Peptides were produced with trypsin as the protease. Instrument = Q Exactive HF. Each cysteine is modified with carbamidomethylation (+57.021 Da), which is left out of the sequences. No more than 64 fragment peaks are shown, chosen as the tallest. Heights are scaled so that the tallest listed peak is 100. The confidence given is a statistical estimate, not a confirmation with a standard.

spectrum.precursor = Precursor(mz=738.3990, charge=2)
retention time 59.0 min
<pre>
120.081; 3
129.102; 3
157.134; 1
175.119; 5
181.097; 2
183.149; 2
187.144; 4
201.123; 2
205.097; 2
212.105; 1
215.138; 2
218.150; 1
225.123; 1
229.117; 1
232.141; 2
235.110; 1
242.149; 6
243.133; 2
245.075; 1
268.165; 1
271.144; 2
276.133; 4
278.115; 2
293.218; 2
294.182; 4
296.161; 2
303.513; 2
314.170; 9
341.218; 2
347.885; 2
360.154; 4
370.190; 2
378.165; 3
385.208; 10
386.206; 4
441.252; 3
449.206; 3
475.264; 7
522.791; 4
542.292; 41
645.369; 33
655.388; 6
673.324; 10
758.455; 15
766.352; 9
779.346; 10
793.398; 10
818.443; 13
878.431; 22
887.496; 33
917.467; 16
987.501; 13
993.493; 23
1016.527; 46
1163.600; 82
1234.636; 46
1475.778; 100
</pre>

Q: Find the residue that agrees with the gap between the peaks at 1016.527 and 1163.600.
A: Subtraction gives 147.073, which matches the residue mass of phenylalanine (F) (147.068).

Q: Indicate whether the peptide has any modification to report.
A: No.

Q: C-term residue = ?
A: Arginine, symbol R.

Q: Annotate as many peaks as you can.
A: 120.08 = imm(F), 175.12 = y_1, 187.14 = int LT-CO, 215.14 = int LT, 225.12 = int EL-H2O, 242.15 = b_3, 243.13 = int EL, 475.26 = y_4, 645.37 = y_6, 758.46 = y_7, 887.50 = y_8, 1016.53 = y_9, 1163.60 = y_10, 1234.64 = y_11, 1475.78 = parent

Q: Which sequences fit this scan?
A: GAIAFEELGLTAQR
Reliability: 0.99

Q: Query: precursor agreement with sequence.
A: Error in ppm: +3.7 (calculated m/z 738.3963).

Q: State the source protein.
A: FAD-binding domain-containing protein (CHLRE_11g468350v5, A0A2K3D846), residues 155 to 168.

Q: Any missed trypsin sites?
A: Missed sites: 0.